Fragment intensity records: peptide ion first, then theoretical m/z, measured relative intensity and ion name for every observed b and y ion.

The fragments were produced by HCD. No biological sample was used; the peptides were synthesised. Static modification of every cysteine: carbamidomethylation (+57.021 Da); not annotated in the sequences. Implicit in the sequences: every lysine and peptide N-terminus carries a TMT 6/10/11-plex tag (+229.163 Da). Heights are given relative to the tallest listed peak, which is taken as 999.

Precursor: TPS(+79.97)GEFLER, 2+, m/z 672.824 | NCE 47
175.119 999 y1
304.162 100 y2
331.218 509 b1
417.246 70 y3
564.314 210 y4
693.357 30 y5
750.378 70 y6
781.333 20 b5

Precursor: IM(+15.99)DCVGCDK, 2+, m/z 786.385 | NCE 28
343.254 285 b1
376.276 999 y1
605.317 428 b3
708.355 285 y4
967.454 428 y6
1196.495 285 b8

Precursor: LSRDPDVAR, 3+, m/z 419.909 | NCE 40
175.119 999 y1
246.156 170 y2
279.156 50 y5++
293.697 210 b3++
343.254 290 b1
345.224 759 y3
351.211 460 b4++
399.737 30 b5++
414.720 20 y7++
430.286 220 b2
457.251 669 b6++
458.236 70 y8++
460.251 270 y4
506.785 40 b7++
542.303 20 b8++
557.304 729 y5
586.387 20 b3
672.331 30 y6
913.494 20 b6

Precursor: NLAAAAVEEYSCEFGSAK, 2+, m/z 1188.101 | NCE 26
344.213 320 b1
376.276 659 y1
447.313 220 y2
457.297 450 b2
528.334 719 b3
534.345 210 y3
591.366 519 y4
599.371 689 b4
670.409 689 b5
738.435 330 y5
741.446 999 b6
840.514 829 b7
867.477 140 y6
969.557 380 b8
1027.508 150 y7
1098.599 380 b9
1114.540 290 y8
1261.663 230 b10
1277.603 260 y9
1348.695 100 b11
1406.646 160 y10
1535.689 200 y11
1634.757 140 y12

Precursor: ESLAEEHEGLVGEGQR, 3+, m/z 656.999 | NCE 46
175.119 410 y1
303.178 40 y2
359.213 380 b1
360.199 390 y3
446.245 719 b2
489.242 40 y4
513.259 160 b7++
546.263 240 y5
559.329 889 b3
577.780 80 b8++
606.291 100 b9++
630.366 989 b4
645.331 210 y6
758.416 140 y7
759.409 999 b5
815.437 450 y8
888.451 649 b6
944.480 240 y9
1081.538 30 y10

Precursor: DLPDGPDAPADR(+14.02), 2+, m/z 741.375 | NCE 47
189.135 470 y1
304.162 20 y2
345.197 999 b1
375.199 10 y3
458.281 200 b2
472.251 70 y4
543.289 340 y5
555.334 10 b3
658.315 20 y6
670.361 120 b4
727.382 60 b5
755.368 10 y7
812.390 110 y8
939.462 40 b7
1024.469 20 y10

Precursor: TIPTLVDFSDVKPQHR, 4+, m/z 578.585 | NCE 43
175.119 290 y1
269.148 20 y4++
312.178 60 y2
331.218 380 b1
440.236 20 y3
444.302 999 b2
447.777 100 y5++
497.311 370 y6++
537.289 280 y4
541.355 40 b3
554.825 80 y7++
598.341 260 y8++
642.402 589 b4
671.875 310 y9++
729.389 300 y10++
755.486 240 b5
778.923 100 y11++
835.465 30 y12++
894.547 30 y5
969.582 30 b7
993.616 20 y6
1108.642 10 y7
1195.674 10 y8

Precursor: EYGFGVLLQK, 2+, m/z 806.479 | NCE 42
359.213 999 b1
376.276 579 y1
504.334 350 y2
522.276 240 b2
579.298 300 b3
617.418 230 y3
726.366 190 b4
730.502 180 y4
783.387 529 b5
829.571 30 y5
882.456 350 b6
886.592 80 y6
995.540 170 b7
1033.661 10 y7
1090.682 40 y8
1108.624 50 b8
1253.745 30 y9